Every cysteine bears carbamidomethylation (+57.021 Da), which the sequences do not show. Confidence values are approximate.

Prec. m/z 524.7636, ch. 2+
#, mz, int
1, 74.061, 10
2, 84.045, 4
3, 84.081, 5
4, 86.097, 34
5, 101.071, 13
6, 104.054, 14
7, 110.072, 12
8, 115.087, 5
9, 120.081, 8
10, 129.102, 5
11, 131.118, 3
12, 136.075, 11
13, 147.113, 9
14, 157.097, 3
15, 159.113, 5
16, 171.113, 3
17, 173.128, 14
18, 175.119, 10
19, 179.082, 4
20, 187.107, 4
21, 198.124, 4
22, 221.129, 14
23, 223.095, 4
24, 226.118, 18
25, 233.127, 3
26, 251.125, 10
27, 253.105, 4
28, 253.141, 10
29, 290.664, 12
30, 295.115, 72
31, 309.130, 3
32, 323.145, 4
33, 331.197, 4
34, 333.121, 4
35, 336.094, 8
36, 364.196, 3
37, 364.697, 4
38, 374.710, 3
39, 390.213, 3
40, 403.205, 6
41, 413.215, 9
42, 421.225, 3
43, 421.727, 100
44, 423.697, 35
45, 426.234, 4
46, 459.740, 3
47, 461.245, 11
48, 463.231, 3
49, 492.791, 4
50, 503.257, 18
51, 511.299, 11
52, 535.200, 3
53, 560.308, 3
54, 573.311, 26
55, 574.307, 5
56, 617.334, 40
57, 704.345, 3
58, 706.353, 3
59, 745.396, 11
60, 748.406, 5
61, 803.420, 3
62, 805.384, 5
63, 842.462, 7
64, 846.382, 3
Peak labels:
175.119	y1 +R
390.213	y3 +SQ
461.245	y4 +A
560.308	y5 +V
617.334	y6 +G
745.396	y7 +Q
421.727	y8++ +P
364.196	y7-H2O++
413.215	y8-NH3++
179.082	a1
84.045	imm(Q-NH3)
101.071	imm(Q)
136.075	imm(Y)
Proposed sequence: (carb)-YPQGVASQR
Confidence in the match: confident, 99%
Molecular formula: C44H69N15O15
Theoretical neutral mass: 1047.5098 Da
Precursor mass error: +2.8 ppm
Intensity explained: 32%
Protein match: Insulin-like growth factor 2 mRNA-binding protein 2 (IGF2BP2, Q9Y6M1)
Order not shown by the fragments: S7-Q8

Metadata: Sample organism: Homo sapiens. Proteolytic enzyme: trypsin. Note that fragmentation was by HCD.